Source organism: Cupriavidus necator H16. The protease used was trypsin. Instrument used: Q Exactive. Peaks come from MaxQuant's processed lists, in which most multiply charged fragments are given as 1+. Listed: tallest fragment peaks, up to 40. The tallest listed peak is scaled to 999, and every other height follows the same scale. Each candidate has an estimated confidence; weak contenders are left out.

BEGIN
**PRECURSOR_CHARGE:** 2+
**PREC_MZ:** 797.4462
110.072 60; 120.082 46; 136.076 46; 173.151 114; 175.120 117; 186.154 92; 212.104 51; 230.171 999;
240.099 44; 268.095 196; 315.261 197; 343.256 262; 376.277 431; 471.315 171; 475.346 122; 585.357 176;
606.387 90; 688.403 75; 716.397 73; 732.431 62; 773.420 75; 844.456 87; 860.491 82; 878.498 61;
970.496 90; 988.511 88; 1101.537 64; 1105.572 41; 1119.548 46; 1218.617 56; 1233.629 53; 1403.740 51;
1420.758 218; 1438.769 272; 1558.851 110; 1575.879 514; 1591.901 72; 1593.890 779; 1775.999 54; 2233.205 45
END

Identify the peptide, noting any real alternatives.
[TMT6plex]-LQNMGAQM[Oxidation]VK[TMT6plex]
Estimated confidence: confident

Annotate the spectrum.
m/z 376.277: y1
m/z 475.346: y2
m/z 878.498: y6
m/z 343.256: b1
m/z 471.315: b2
m/z 585.357: b3
m/z 716.397: b4
m/z 773.420: b5
m/z 844.456: b6
m/z 1119.548: b8
m/z 1218.617: b9
m/z 732.431: y4-H2O
m/z 1101.537: b8-H2O
m/z 315.261: a1
m/z 688.403: a4
m/z 1593.890: p
m/z 230.171: cleaved tag

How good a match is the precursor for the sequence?
Computed m/z 797.4465, giving -0.4 ppm error.

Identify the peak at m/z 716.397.
Identity of m/z 716.397: b4 - the first 4 residues (LQNM), charge 1+.